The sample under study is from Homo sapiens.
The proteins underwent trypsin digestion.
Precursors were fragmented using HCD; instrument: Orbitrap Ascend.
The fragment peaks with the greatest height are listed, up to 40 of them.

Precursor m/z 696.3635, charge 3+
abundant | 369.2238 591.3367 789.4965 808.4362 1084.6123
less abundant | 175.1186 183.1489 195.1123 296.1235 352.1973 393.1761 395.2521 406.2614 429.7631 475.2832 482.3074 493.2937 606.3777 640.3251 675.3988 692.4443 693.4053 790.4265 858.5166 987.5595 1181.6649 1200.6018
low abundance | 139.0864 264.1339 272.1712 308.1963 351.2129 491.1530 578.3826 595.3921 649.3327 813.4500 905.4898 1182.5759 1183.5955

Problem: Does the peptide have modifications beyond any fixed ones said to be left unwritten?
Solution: Yes, namely a TMTpro tag on the N-terminus and phosphorylation on S9.

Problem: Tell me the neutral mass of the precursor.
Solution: 2086.069 Da, where the mass equals 3 times (m/z − 1.00728).

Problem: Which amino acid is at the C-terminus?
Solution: The residue is arginine (R).

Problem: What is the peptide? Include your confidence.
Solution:
  [TMTpro]-TSISDPPES[Phospho]PPLLPPR [99%]

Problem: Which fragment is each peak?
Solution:
175.1186  y1
195.1123  internal PP
272.1712  y2
308.1963  internal PPL
351.2129  y3-H2O
352.1973  y3-NH3
369.2238  y3
395.2521  y7²⁺
406.2614  b1
429.7631  y8-H3PO4²⁺
475.2832  b2-H2O
482.3074  y4
491.1530  internal PPES[Phospho]
493.2937  b2
578.3826  a3
591.3367  y11-H3PO4²⁺
595.3921  y5
606.3777  b3
640.3251  y11²⁺
675.3988  b4-H2O
692.4443  y6
693.4053  b4
789.4965  y7
790.4265  b5-H2O
808.4362  b5
858.5166  y8-H3PO4
905.4898  b6
987.5595  y9-H3PO4
1084.6123  y10-H3PO4
1181.6649  y11-H3PO4
1200.6018  b9-H3PO4

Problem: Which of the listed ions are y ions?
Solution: y1, y2, y3, y4, y5, y6, y7 and y11.